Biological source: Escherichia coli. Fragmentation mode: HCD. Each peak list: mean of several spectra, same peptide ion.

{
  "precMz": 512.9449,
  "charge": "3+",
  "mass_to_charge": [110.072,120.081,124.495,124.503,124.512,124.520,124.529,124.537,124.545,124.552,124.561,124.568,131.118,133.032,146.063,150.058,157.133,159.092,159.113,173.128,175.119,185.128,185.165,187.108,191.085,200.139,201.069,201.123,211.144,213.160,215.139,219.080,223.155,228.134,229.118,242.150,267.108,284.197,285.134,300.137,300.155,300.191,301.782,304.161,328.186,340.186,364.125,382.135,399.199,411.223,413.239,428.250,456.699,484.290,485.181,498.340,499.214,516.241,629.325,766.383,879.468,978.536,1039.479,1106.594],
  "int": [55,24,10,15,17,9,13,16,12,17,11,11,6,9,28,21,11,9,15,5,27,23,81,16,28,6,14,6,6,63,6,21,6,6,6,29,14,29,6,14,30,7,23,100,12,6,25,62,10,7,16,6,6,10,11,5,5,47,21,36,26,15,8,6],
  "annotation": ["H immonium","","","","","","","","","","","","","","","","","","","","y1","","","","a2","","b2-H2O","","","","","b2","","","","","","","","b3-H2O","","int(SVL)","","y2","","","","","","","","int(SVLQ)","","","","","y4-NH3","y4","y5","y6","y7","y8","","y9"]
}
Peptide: MSVLQVLHIPDER
Conf.: firm, 99%
Mods: none | Formula: C67H113N19O20S | Matched intensity: 35% | Source protein: Peptide deformylase (def, P0A6K3)